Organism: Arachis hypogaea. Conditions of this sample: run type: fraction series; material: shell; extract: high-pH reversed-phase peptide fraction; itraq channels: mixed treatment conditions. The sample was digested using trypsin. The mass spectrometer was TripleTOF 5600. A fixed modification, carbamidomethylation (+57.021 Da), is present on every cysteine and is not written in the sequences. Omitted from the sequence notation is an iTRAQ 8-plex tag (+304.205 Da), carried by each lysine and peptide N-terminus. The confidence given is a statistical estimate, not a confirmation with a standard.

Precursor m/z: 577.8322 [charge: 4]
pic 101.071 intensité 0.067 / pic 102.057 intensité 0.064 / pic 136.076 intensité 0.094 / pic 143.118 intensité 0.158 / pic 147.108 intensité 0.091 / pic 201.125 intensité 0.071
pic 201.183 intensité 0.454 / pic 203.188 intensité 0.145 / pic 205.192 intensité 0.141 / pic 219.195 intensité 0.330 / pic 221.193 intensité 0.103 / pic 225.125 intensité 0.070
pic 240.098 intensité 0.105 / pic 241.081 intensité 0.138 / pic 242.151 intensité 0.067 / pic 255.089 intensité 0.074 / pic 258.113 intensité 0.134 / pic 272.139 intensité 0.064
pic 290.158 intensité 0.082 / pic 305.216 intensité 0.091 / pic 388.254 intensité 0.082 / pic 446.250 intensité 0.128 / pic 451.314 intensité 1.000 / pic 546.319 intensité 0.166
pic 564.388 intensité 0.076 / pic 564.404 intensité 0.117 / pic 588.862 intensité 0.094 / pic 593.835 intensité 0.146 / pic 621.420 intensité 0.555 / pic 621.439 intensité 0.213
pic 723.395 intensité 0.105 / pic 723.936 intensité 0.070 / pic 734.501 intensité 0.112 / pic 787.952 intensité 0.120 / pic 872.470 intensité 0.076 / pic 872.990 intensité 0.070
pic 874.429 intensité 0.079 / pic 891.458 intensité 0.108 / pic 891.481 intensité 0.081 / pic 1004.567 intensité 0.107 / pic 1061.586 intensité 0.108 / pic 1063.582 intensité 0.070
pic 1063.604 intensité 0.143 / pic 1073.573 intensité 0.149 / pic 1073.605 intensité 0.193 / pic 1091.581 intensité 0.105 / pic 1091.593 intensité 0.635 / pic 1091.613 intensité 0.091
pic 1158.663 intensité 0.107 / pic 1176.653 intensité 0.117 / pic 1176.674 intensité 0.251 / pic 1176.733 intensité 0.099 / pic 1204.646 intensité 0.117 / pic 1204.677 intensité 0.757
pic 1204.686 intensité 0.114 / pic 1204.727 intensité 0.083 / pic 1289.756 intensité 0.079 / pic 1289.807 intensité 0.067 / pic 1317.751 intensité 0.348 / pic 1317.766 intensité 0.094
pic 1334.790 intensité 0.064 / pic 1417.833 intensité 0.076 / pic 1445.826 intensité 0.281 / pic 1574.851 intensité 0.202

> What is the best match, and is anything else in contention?
TVDRDLSLIQELGLK
Reliability: 99%

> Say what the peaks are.
m/z 101.071: immonium Q
m/z 446.250: b5++
m/z 451.314: y1
m/z 564.404: y2
m/z 593.835: b8-H2O++
m/z 621.420: y3
m/z 734.501: y4
m/z 787.952: b11++
m/z 872.990: b13++
m/z 891.481: b5
m/z 1004.567: b6
m/z 1063.604: a7
m/z 1073.605: b7-H2O
m/z 1091.593: b7
m/z 1204.686: b8
m/z 1317.766: b9
m/z 1417.833: a10
m/z 1445.826: b10
m/z 1574.851: b11